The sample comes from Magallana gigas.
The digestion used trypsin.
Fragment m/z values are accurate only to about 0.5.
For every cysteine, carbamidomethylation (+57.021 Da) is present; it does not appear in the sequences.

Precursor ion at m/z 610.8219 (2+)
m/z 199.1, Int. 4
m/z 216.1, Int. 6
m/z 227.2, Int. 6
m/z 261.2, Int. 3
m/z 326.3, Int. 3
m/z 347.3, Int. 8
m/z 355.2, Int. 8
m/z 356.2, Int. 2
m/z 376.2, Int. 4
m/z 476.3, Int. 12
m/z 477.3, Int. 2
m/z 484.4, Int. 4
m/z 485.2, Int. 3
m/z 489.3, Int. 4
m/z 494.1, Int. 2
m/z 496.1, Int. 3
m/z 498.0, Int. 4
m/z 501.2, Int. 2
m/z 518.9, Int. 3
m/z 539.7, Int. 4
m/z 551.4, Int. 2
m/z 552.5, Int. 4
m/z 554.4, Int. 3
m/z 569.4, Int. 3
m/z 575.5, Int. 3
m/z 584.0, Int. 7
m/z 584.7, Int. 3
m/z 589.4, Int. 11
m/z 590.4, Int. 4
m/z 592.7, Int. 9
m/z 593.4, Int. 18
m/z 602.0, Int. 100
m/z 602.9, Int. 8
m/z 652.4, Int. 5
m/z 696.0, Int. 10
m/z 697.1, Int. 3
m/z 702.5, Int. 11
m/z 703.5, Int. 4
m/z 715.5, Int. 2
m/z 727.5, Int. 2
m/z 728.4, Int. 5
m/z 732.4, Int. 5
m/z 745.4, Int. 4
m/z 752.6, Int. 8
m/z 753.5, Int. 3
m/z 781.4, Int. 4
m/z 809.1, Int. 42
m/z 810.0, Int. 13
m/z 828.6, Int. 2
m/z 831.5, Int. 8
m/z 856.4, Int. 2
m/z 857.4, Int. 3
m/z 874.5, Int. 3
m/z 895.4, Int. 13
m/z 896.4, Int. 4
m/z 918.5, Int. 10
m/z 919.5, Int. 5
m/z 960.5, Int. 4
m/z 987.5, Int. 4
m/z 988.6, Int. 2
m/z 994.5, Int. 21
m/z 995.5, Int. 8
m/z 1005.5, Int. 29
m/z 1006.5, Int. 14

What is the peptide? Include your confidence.
  TNSSELLESLK 0.99

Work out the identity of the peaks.
| m/z | ion |
|---|---|
| 199.1 | b2-NH3 |
| 216.1 | b2 |
| 347.3 | y3 |
| 476.3 | y4 |
| 477.3 | y4 13C |
| 501.2 | b5-H2O |
| 589.4 | y5 |
| 590.4 | y5 13C |
| 602.0 | precursor-H2O++ |
| 702.5 | y6 |
| 703.5 | y6 13C |
| 728.4 | b7-NH3 |
| 745.4 | b7 |
| 831.5 | y7 |
| 856.4 | b8-H2O |
| 857.4 | b8-NH3 |
| 874.5 | b8 |
| 918.5 | y8 |
| 919.5 | y8 13C |
| 987.5 | y9-H2O |
| 1005.5 | y9 |
| 1006.5 | y9 13C |

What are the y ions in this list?
y3, y4, y5, y6, y7, y8 and y9.

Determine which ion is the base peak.
The ion precursor-H2O++ gives the peak at m/z 602.0; it corresponds to the whole peptide after loss of water.

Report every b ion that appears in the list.
b2, b7 and b8.

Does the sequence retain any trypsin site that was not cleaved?
No missed cleavages.